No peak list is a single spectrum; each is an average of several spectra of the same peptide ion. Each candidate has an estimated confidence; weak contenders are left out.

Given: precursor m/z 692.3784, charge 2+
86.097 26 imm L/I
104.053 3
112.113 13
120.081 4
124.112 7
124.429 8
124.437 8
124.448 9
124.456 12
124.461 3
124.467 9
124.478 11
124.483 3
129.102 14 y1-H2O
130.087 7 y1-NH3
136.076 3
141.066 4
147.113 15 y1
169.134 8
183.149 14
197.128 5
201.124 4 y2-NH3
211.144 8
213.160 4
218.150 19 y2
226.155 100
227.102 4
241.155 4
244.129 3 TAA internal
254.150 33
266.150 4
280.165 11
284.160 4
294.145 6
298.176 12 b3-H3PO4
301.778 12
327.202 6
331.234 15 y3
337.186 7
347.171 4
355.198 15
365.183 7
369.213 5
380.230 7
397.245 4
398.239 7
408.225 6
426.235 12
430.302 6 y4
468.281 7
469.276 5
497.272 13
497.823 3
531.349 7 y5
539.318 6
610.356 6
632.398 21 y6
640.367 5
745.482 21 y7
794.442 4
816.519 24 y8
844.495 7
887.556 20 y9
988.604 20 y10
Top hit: TT(ph)LTAAITTVLAK
Certainty: low, 60%
Runners-up: T(ph)TLTAAITTVLAK (low, 40%)
The doubt is over which residue is modified.

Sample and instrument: Sample origin: Escherichia coli. Fragmentation method: HCD.